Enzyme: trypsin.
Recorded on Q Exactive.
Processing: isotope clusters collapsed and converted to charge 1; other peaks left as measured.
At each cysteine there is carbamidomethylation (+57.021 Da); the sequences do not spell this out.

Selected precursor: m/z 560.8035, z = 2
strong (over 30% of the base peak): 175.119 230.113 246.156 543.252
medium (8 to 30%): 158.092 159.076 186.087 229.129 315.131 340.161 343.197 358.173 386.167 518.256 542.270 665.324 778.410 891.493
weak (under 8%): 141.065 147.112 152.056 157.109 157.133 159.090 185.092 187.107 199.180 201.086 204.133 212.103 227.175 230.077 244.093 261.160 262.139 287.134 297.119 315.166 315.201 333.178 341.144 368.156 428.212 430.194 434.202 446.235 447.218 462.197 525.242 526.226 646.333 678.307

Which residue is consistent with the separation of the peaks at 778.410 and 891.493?
The distance between the peaks is 113.083, which fits the residue mass of leucine or isoleucine (L/I), 113.084.

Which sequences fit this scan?
TGAILFANEGK
Assignment confidence: 99%

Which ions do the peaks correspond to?
b3 = 230.113; y7 = 778.410; b2 = 159.076; y6 = 665.324; y5 = 518.256; int(ANE) = 315.131; y8 = 891.493; b4 = 343.197; a4 = 315.201; y4 = 447.218; int(ANE-18) = 297.119; b2-18 = 141.065; y2 = 204.133; y1 = 147.112; y3-18 = 315.166; y2-17 = 187.107; y3 = 333.178; y4-17 = 430.194; int(FANE) = 462.197; b3-18 = 212.103